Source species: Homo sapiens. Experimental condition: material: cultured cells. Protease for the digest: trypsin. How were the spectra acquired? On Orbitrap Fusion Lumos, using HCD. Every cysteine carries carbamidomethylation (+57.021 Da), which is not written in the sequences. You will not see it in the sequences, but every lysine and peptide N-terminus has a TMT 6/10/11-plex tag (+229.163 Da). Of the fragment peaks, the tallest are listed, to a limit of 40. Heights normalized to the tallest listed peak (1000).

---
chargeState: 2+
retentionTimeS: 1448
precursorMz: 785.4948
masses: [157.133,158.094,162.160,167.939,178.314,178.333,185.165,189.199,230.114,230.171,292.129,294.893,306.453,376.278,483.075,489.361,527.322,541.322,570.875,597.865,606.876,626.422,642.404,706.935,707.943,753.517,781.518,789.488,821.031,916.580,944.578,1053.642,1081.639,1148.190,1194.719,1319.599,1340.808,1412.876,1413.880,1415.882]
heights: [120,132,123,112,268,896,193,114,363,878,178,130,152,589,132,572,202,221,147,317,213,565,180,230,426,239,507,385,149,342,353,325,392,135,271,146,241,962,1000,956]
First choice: GHKYHLK [high, 98%]
Modifications: only the fixed ones; Calculated monoisotopic mass: 1568.9760 Da; Bond coverage: 5 of 6; Protein: Latexin (LXN, Q9BS40); Location: 49-55; Protein's organism: Homo sapiens; Measured neutral mass: 1568.975 Da
Ion assignments: 376.278 y1 | 489.361 y2 | 626.422 y3 | 789.488 y4 | 642.404 y6²⁺ | 781.518 b3 | 944.578 b4 | 1081.639 b5 | 541.322 b5²⁺ | 1194.719 b6 | 597.865 b6²⁺ | 753.517 a3 | 916.580 a4 | 1053.642 a5 | 230.171 whole tag